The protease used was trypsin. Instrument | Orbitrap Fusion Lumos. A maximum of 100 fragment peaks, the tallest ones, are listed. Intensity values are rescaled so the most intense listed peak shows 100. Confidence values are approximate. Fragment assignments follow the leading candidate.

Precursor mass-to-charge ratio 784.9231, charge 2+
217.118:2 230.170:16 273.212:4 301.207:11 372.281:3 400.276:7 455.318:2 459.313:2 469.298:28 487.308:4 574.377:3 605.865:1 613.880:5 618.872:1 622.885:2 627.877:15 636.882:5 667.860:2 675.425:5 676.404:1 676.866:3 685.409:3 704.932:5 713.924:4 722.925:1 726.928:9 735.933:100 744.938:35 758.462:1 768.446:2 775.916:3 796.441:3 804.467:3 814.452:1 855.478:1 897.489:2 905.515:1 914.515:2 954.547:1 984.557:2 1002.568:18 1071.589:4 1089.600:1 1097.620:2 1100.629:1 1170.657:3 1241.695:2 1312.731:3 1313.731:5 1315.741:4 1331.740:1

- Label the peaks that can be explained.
    217.12 y2
  230.17 tag ion
  273.21 a1
  301.21 b1
  372.28 a2
  400.28 b2
  455.32 int. K[+229.1629]P
  459.31 int. TK[+229.1629]
  469.30 b3-H3PO4
  574.38 y3
  627.88 b8-H3PO4^2
  667.86 b8-H2O^2
  675.43 y4
  676.40 b9-H3PO4^2
  676.87 b8^2
  685.41 int. ETK[+229.1629]P
  735.93 parent-H3PO4^2
  775.92 parent-H2O^2
  796.44 b6-H3PO4
  804.47 y5
  897.49 b7-H3PO4
  905.52 y6
  984.56 y7-H2O
  1002.57 y7
  1071.59 y8-H3PO4
  1170.66 y9-H3PO4

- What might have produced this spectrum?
  [+229.1629]-AVS[+79.9663]PTETK[+229.1629]PT
Chance of being right: 99%

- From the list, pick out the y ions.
  y2, y3, y4, y5, y6 and y7.

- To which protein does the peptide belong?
  Titin (Ttn, A2ASS6), residues 34486 to 34495.

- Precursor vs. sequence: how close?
  The computed m/z is 784.9205; the error is therefore +3.3 ppm.